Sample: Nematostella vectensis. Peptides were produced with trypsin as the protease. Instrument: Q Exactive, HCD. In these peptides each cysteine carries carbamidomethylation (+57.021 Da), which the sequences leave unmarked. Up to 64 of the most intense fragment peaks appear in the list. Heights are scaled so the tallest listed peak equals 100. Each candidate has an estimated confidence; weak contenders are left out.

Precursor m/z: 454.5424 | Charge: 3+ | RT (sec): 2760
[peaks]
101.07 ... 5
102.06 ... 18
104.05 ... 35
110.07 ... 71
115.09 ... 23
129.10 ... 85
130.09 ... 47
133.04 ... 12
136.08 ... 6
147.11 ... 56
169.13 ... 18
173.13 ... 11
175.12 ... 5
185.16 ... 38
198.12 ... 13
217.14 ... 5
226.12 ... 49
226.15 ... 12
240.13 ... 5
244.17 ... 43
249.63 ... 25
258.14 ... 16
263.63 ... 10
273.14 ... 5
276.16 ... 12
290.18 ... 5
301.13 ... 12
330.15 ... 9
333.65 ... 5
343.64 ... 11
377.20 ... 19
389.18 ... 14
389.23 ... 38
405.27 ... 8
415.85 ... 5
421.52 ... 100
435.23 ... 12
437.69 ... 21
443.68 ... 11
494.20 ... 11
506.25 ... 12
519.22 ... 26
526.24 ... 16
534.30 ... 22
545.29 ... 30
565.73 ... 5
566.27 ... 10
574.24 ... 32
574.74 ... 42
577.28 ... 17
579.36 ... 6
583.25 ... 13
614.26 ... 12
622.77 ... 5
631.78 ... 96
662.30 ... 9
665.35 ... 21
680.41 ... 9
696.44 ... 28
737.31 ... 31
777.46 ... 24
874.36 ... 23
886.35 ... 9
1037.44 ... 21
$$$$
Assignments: {"y1 +K": 147.11, "y2 +E": 276.16, "y3 +T": 377.20, "y4 +E": 506.25, "y5 +A": 577.28, "y6 +C": 737.31, "y7 +H": 874.36, "y7++": 437.69, "y8 +Y": 1037.44, "y8++": 519.22, "y9++ +Q": 583.25, "y10++ +P": 631.78, "y10+++": 421.52, "y1-H2O": 129.10, "y1-NH3": 130.09, "y2-H2O": 258.14, "y9-H2O++": 574.24, "y9-NH3++": 574.74, "y10-H2O++": 622.77, "a2": 169.13, "int PQ-CO": 198.12, "int PQ": 226.12, "int YH": 301.13, "int PQY": 389.18, "int PQYH": 526.24, "imm Q": 101.07, "imm E": 102.06, "imm H": 110.07, "imm C(cam)": 133.04, "imm Y": 136.08}
ID: VPQYHCAETEK [0.99]
Modifications: only the fixed ones | Chemical formula: C58H88N16O20S | Precursor mass error: -2.0 ppm | Bonds covered: 10 of 10 | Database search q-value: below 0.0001 | Neutral mass: 1360.605 Da | Residues whose order the peaks leave open: none